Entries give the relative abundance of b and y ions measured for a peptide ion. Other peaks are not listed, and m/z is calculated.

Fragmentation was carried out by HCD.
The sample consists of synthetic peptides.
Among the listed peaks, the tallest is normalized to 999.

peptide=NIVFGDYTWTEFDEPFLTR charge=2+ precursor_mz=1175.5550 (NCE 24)
175.119 = 91 <y1>
228.134 = 887 <b2>
276.167 = 177 <y2>
327.203 = 999 <b3>
389.251 = 89 <y3>
474.271 = 166 <b4>
531.293 = 90 <b5>
633.372 = 724 <y5>
646.320 = 161 <b6>
762.414 = 299 <y6>
809.383 = 204 <b7>
877.441 = 318 <y7>
910.412 = 254 <y14(2+)>
910.430 = 254 <b8>
1012.457 = 358 <y16(2+)>
1024.510 = 500 <y8>
1061.991 = 354 <y17(2+)>
1096.510 = 115 <b9>
1153.552 = 445 <y9>
1197.557 = 54 <b10>
1254.600 = 863 <y10>
1326.600 = 42 <b11>
1440.679 = 634 <y11>
1541.727 = 668 <y12>
1588.695 = 39 <b13>
1704.790 = 238 <y13>
1717.738 = 72 <b14>
1819.817 = 85 <y14>
1876.839 = 307 <y15>

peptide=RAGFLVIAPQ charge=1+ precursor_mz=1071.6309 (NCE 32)
147.076 = 119 <y1>
228.146 = 163 <b2>
244.129 = 708 <y2>
315.166 = 283 <y3>
432.235 = 73 <b4>
545.319 = 230 <b5>
644.388 = 420 <b6>
757.472 = 569 <b7>
828.509 = 999 <b8>
925.562 = 308 <b9>

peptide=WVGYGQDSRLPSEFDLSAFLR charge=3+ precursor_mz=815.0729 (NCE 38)
175.119 = 682 <y1>
286.155 = 227 <b2>
288.203 = 81 <y2>
343.176 = 147 <b3>
435.271 = 96 <y3>
506.309 = 93 <y4>
593.341 = 242 <y5>
706.425 = 999 <y6>
775.920 = 70 <y13(2+)>
819.436 = 864 <y14(2+)>
821.452 = 182 <y7>
876.949 = 69 <y15(2+)>
968.520 = 225 <y8>
969.489 = 431 <y17(2+)>
1051.021 = 125 <y18(2+)>
1079.532 = 774 <y19(2+)>
1097.563 = 95 <y9>
1129.066 = 183 <y20(2+)>
1184.595 = 111 <y10>
1281.647 = 689 <y11>
1394.731 = 180 <y12>

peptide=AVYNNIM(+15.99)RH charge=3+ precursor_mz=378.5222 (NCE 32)
156.077 = 999 <y1>
171.113 = 350 <b2>
312.178 = 276 <y2>
343.674 = 118 <y5(2+)>
400.695 = 214 <y6(2+)>
459.213 = 507 <y3>
482.227 = 156 <y7(2+)>
572.297 = 292 <y4>
686.340 = 381 <y5>
800.383 = 337 <y6>

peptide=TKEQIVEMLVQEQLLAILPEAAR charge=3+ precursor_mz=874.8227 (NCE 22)
175.119 = 43 <y1>
230.150 = 36 <b2>
446.236 = 48 <y4>
543.289 = 999 <y5>
597.864 = 41 <y11(2+)>
600.335 = 60 <b5>
656.373 = 608 <y6>
699.404 = 107 <b6>
726.414 = 56 <y13(2+)>
769.457 = 571 <y7>
778.903 = 253 <b13(2+)>
828.446 = 82 <b7>
835.445 = 375 <b14(2+)>
840.494 = 711 <y8>
891.987 = 141 <b15(2+)>
927.506 = 293 <b16(2+)>
953.578 = 497 <y9>
959.487 = 105 <b8>
984.048 = 312 <b17(2+)>
1040.590 = 148 <b18(2+)>
1066.662 = 106 <y10>
1072.571 = 61 <b9>
1171.639 = 62 <b10>

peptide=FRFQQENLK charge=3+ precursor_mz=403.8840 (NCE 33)
147.113 = 695 <y1>
260.197 = 327 <y2>
290.156 = 223 <b4(2+)>
304.177 = 999 <b2>
374.240 = 259 <y3>
451.245 = 216 <b3>
503.282 = 314 <y4>
531.788 = 74 <y8(2+)>
579.304 = 431 <b4>
631.341 = 108 <y5>
707.362 = 64 <b5>

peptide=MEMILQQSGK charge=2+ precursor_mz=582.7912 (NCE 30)
147.113 = 29 <y1>
204.134 = 52 <y2>
261.090 = 999 <b2>
291.166 = 126 <y3>
330.687 = 11 <y6(2+)>
387.229 = 11 <y7(2+)>
392.131 = 398 <b3>
419.225 = 174 <y4>
452.750 = 30 <y8(2+)>
505.215 = 76 <b4>
517.271 = 4 <y9(2+)>
547.283 = 257 <y5>
618.299 = 9 <b5>
660.367 = 879 <y6>
746.358 = 4 <b6>
773.452 = 498 <y7>
904.492 = 772 <y8>
1033.535 = 214 <y9>

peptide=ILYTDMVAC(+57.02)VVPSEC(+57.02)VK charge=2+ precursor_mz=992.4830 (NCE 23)
147.113 = 29 <y1>
227.175 = 51 <b2>
246.181 = 8 <y2>
390.239 = 34 <b3>
406.212 = 44 <y3>
491.286 = 25 <b4>
606.313 = 56 <b5>
622.286 = 40 <y5>
719.339 = 999 <y6>
737.354 = 95 <b6>
797.867 = 11 <y14(2+)>
818.408 = 296 <y7>
836.422 = 170 <b7>
879.399 = 79 <y15(2+)>
907.459 = 109 <b8>
917.476 = 110 <y8>
1067.490 = 75 <b9>
1077.507 = 282 <y9>
1148.544 = 496 <y10>
1166.558 = 151 <b10>
1247.612 = 183 <y11>
1265.627 = 260 <b11>
1378.653 = 71 <y12>
1493.680 = 55 <y13>
1594.727 = 48 <y14>
1757.791 = 12 <y15>
1837.853 = 9 <b16>

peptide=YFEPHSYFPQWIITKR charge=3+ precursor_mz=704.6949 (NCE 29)
175.119 = 279 <y1>
259.176 = 42 <y4(2+)>
303.214 = 42 <y2>
311.139 = 508 <b2>
315.719 = 135 <y5(2+)>
404.262 = 284 <y3>
408.758 = 202 <y6(2+)>
440.182 = 160 <b3>
462.698 = 48 <b7(2+)>
517.346 = 878 <y4>
521.314 = 433 <y8(2+)>
584.759 = 82 <b9(2+)>
594.848 = 58 <y9(2+)>
630.430 = 891 <y5>
648.788 = 121 <b10(2+)>
674.293 = 70 <b5>
719.896 = 119 <y11(2+)>
741.828 = 89 <b11(2+)>
761.325 = 122 <b6>
788.425 = 197 <y12(2+)>
816.509 = 999 <y6>
836.952 = 821 <y13(2+)>
901.473 = 165 <y14(2+)>
924.389 = 175 <b7>
944.568 = 186 <y7>
975.007 = 98 <y15(2+)>
1041.620 = 440 <y8>
1071.457 = 614 <b8>
1188.689 = 107 <y9>
1296.568 = 334 <b10>
1351.752 = 55 <y10>
1438.784 = 124 <y11>
1482.648 = 52 <b11>

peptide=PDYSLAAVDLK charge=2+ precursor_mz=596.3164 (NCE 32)
147.113 = 612 <y1>
213.087 = 999 <b2>
260.197 = 607 <y2>
375.224 = 361 <y3>
376.150 = 328 <b3>
463.182 = 162 <b4>
474.292 = 187 <y4>
545.329 = 248 <y5>
616.366 = 397 <y6>
647.304 = 87 <b6>
718.341 = 152 <b7>
729.451 = 283 <y7>
816.483 = 479 <y8>
932.436 = 101 <b9>
979.546 = 526 <y9>
1094.573 = 427 <y10>

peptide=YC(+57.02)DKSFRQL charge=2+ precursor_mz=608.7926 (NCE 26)
324.101 = 365 <b2>
389.732 = 75 <y6(2+)>
416.262 = 110 <y3>
439.128 = 249 <b3>
447.246 = 94 <y7(2+)>
479.216 = 118 <b7(2+)>
527.261 = 709 <y8(2+)>
543.245 = 264 <b8(2+)>
650.362 = 718 <y5>
654.255 = 88 <b5>
778.457 = 282 <y6>
893.484 = 999 <y7>